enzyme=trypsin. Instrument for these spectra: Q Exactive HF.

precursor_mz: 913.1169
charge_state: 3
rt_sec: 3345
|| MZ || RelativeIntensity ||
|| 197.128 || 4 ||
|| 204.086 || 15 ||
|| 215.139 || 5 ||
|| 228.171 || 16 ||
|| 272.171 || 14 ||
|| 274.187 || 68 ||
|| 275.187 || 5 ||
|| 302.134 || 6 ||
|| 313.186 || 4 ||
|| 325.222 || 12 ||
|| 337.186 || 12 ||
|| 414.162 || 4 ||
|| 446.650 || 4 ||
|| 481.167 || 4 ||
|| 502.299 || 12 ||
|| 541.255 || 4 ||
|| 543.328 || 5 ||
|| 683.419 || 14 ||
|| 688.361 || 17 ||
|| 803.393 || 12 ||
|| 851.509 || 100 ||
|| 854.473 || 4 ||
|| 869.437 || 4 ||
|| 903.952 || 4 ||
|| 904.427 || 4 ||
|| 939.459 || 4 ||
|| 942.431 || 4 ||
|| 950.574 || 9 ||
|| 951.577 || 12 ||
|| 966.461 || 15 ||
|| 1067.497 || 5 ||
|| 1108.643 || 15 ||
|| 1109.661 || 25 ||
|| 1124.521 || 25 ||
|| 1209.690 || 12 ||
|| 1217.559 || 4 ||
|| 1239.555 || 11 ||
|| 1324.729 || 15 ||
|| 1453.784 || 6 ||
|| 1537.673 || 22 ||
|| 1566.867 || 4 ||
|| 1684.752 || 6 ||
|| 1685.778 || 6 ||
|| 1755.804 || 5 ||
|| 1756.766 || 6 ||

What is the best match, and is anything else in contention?
VKSDVEPVKAFPSNDGTYDADLDVR, probability 0.99

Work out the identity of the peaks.
b2 at 228.171 | y2 at 274.187 | int. SDV at 302.134 | int. PVK at 325.222 | int. PSND at 414.162 | y4 at 502.299 | int. PVKAF at 543.328 | y6 at 688.361 | y7 at 803.393 | b8 at 854.473 | y17++ at 942.431 | y8 at 966.461 | y9 at 1067.497 | y10 at 1124.521 | y11 at 1239.555 | y14 at 1537.673 | y15 at 1684.752 | y16 at 1755.804

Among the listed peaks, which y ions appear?
y2, y4, y6, y7, y8, y9, y10, y11, y14, y15, y16 and y17.